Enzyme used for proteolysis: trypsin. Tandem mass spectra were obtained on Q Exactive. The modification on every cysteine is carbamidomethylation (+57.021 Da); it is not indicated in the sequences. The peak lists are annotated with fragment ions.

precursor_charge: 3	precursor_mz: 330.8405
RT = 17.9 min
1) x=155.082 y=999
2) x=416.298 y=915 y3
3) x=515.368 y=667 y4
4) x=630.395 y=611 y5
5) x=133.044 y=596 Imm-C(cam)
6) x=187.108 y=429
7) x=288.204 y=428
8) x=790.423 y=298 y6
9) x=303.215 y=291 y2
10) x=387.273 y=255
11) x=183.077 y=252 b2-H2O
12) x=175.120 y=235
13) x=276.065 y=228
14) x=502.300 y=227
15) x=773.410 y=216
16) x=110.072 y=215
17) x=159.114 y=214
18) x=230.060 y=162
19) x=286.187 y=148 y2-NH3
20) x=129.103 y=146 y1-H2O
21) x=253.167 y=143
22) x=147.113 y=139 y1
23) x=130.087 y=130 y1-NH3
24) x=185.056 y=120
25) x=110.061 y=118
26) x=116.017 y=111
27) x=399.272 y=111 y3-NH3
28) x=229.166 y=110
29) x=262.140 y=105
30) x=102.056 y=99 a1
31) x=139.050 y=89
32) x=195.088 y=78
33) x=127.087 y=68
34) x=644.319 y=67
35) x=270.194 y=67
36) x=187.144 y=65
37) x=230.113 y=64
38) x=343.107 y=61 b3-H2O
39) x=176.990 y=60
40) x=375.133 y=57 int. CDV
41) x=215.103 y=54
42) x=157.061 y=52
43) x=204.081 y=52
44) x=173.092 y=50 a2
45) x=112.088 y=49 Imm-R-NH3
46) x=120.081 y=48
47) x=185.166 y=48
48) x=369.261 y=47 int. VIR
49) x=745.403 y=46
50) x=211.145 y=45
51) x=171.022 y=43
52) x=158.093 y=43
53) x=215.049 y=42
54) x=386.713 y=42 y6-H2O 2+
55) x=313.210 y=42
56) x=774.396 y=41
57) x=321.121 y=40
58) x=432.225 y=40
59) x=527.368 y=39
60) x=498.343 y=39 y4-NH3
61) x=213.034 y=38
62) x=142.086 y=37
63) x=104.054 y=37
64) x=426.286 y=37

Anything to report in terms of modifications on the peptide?
Negative.

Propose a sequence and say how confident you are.
1. EACDVIRK, probability 99%

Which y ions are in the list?
y1, y2, y3, y4, y5 and y6.

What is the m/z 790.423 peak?
m/z 790.423 is due to y6, that is, the last 6 residues (CDVIRK), charge 1+.

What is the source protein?
Polyribonucleotide nucleotidyltransferase (pnp, A0AA87NT67, Treponema medium), residues 266 to 273.

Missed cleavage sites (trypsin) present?
n = 1; after R7.